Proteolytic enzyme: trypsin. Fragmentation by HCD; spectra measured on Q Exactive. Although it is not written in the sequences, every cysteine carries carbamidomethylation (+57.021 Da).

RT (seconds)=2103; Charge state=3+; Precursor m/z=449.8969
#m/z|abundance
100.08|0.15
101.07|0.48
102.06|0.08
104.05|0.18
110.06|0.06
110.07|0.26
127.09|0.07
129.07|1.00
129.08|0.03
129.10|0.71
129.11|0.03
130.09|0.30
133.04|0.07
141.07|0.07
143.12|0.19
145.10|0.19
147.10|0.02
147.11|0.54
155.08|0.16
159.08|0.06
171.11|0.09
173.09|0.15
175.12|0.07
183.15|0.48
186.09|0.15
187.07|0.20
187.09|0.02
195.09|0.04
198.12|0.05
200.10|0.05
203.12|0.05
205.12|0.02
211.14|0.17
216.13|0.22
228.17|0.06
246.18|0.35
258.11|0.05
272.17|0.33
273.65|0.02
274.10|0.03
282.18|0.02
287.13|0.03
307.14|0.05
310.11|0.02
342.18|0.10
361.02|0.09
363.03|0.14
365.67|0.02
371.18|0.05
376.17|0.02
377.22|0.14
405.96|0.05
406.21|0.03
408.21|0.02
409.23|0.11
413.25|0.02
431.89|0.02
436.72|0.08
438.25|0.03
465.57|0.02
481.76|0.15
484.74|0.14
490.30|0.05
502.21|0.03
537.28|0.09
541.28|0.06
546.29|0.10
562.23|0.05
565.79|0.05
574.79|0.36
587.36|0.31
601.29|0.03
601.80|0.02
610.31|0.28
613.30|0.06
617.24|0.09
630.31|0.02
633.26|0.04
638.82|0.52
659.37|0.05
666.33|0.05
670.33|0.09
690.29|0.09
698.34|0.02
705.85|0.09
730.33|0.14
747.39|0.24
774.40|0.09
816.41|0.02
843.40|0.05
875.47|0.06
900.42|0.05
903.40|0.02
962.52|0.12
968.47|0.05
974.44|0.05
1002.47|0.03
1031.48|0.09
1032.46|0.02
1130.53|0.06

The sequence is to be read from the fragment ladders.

The precursor has m/z 449.8969 and charge 3+, which gives a neutral mass of 1346.669 Da.

y ladder, read from the C-terminal end, beginning with water plus a proton (19.018):
y1 147.11: +128.09 = K
y2 246.18: +99.07 = V
y3 377.22: +131.04 = M
y4 490.30: +113.08 = L/I
y5 587.36: +97.06 = P
y6 747.39: +160.03 = C(+57.02)
y7 875.47: +128.08 = K
y8 962.52: +87.05 = S
Mass difference, last y ion to MH+: 385.16 = a gap (residues unknown)

b fragments, read from the N-terminus, starting with one proton (1.007):
b 129.07: +128.06 = a gap consistent with Q, or A + G
b 200.10: +71.03 = A
b 601.29: +401.19 = a gap (residues unknown)

b 200.10 plus y 962.52 differs from the neutral mass plus two protons by 186.06 = a gap consistent with W, or A + D, or E + G

Partial sequence: <gap 128.06>A<gap 186.06>SKCPLMVK. L = Leu or Ile.

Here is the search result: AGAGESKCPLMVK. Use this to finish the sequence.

Gap 128.06 -> AG (128.059)
Gap 186.06 -> GE (186.064)
The peptide's calculated mass is 1346.669 Da.

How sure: very strong
Identified fragments:
101.07	a2
102.06	E immonium
104.05	M immonium
129.07	b2
129.10	y1-H2O
130.09	y1-NH3
133.04	C(cam) immonium
147.11	y1
159.08	int GE-CO
183.15	int PL-CO
186.09	int GAG
187.07	int GE
198.12	int SK-H2O
200.10	b3
211.14	int PL
216.13	int SK
228.17	y2-H2O
246.18	y2
258.11	int AGE
274.10	int GES
342.18	int PLM
371.18	int CPL
376.17	int SKC
377.22	y3
438.25	y7^2+
481.76	y8^2+
490.30	y4
502.21	int CPLM
537.28	y9-H2O^2+
546.29	y9^2+
565.79	y10-H2O^2+
574.79	y10^2+
587.36	y5
601.29	b7
601.80	y11-NH3^2+
610.31	y11^2+
630.31	y12-NH3^2+
638.82	y12^2+
747.39	y6
875.47	y7
962.52	y8